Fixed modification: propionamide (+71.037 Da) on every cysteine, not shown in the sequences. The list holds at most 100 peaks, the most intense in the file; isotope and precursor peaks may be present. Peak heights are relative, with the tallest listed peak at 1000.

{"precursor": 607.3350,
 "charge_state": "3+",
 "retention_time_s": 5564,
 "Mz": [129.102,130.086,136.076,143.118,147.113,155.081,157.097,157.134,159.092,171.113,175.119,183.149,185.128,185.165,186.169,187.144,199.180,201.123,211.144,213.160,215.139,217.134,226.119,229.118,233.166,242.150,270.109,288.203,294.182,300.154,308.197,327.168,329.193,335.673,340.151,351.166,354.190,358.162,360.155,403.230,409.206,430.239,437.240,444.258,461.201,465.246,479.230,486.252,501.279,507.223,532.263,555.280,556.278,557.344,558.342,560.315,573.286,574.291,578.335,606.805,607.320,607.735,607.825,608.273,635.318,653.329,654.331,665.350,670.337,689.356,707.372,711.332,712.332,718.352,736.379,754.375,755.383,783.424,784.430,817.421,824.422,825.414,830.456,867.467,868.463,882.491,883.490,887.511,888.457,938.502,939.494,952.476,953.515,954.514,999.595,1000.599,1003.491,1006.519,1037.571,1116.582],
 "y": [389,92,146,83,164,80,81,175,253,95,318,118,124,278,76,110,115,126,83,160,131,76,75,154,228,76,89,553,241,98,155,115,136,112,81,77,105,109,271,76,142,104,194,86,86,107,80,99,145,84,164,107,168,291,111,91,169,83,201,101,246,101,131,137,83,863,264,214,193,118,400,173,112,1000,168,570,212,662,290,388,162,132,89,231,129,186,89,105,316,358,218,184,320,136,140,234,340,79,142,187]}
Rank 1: DKEISPLVAITPFDFK
Posterior probability: 99%
Alternative assignments: none in contention
Theoretical neutral mass: 1818.9768 Da
Protein match: Isoform 2 of HBS1-like protein (HBS1L, Q9Y450-2)
Protein positions: 598-613
Taxon: Homo sapiens
Measured neutral mass: 1818.983 Da
Annotated peaks: y5 at 653.329, b7 at 783.424, y6 at 754.375, y1-H2O at 129.102, y8 at 938.502, b9 at 953.515, b7 iso1 at 784.430, internal-PFD at 360.155, y5 iso1 at 654.331, y2 at 294.182, y7 at 867.467, y6 iso1 at 755.383, b6 at 670.337, b8 at 882.491, b5 at 573.286, y6-H2O at 736.379, y4 at 556.278, y1 at 147.113, y9 at 1037.571, y3 at 409.206, b9 iso1 at 954.514, y7 iso1 at 868.463, y5^2 at 327.168, b6^2 at 335.673, b5-H2O at 555.280, b4 at 486.252, y1-NH3 at 130.086, b8 iso1 at 883.490, internal-TPFD at 461.201, internal-PFDF at 507.223, b5 iso1 at 574.291, y5-H2O at 635.318, b2-H2O at 226.119

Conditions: In terms of species, the sample is from Homo sapiens. Proteins were digested with trypsin. Instrument and fragmentation method: Q Exactive HF, HCD.